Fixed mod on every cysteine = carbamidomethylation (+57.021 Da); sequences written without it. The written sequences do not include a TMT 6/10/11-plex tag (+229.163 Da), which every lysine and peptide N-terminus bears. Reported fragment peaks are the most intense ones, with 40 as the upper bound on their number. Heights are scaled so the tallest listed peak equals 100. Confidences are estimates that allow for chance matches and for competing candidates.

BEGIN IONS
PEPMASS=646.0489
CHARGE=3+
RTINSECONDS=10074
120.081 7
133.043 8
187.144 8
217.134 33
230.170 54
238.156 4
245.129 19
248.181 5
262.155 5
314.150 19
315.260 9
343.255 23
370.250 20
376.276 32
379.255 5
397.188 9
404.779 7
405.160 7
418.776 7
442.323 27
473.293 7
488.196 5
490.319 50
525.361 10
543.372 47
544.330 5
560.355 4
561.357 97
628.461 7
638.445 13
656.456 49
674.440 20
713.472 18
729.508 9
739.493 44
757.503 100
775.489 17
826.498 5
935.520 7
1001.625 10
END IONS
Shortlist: {"IVTLTPFCTIANK": "99%"}
PTMs: only the fixed ones
Chemical formula: C83[13C]8H152N18[15N]2O23S
Mass error: -1.0 ppm
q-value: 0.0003
Protein match: Intermembrane lipid transfer protein VPS13C (VPS13C, Q709C8)
Residues: 2865-2877
Taxon: Homo sapiens
Fragment ions:
immonium F	120.081
immonium C(cam)	133.043
PF-CO internal	217.134
intact tag	230.170
PF internal	245.129
a1	315.260
b1	343.255
y1	376.276
PFC internal	405.160
b2	442.323
y2-NH3	473.293
y2	490.319
b3-H2O	525.361
b3	543.372
y3-NH3	544.330
y3	561.357
a4	628.461
b4-H2O	638.445
b4	656.456
y4	674.440
a5	729.508
b5-H2O	739.493
b5	757.503
y5	775.489
y6	935.520
b7	1001.625

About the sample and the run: The sample derives from Homo sapiens. Experimental condition: material: lung tissue; clinical group: never-smoker lung adenocarcinoma without EGFR or ALK alteration; extract: tryptic peptides, high-pH reversed-phase fraction, global proteome; fraction: 8. Digestion protease: trypsin. Fragmentation: HCD; instrument: Q Exactive.